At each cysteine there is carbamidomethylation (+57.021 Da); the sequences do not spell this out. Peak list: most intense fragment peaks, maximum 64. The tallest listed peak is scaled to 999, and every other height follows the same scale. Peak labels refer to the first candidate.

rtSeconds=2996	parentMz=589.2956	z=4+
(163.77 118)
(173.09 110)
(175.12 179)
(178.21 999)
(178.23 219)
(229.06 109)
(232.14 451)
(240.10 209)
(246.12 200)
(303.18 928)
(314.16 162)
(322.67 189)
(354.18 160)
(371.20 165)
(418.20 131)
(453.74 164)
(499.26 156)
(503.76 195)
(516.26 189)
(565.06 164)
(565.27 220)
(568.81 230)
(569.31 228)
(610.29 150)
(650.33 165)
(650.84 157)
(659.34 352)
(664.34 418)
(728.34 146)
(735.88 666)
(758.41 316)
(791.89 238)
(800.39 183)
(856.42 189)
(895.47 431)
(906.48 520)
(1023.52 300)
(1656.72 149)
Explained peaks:
ion	m/z
y1+ +R	175.12
y2+ +Q	303.18
y3+ +D	418.20
y5+ +QL	659.34
y6+ +V	758.41
y7+ +H	895.47
y8+ +Q	1023.52
y9++ +L	568.81
y12++ +GNY	735.88
y13++ +E	800.39
b2+ +K[+114.0429]Q	371.20
b3+ +Q	499.26
b4++ +Q	314.16
y8-NH3++	503.76
y13-NH3++	791.89
b2-NH3+	354.18
b4-NH3+	610.29
Leading candidate: K[+114.0429]QQQQEGNYLQHVQLDQR
ID confidence: confident
Mods: a diglycine remnant of ubiquitin on K1; Molecular formula: C98H156N34O34; Calculated monoisotopic mass: 2353.1523 Da; Precursor neutral mass: 2353.153 Da; Order taken from the database: K1-Q2, G7-Y9, Q14-L15

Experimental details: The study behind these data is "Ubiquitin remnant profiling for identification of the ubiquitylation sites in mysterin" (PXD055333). Sample source (organism): Homo sapiens. Recorded for this sample: strain: HEK293T; material: cells; genotype: mysterin RING finger mutant (H4014N) overexpression; extract: K-ε-GG ubiquitin remnant peptide enrichment. Protease: trypsin. Instrument: Orbitrap Fusion Lumos (fragmentation by HCD).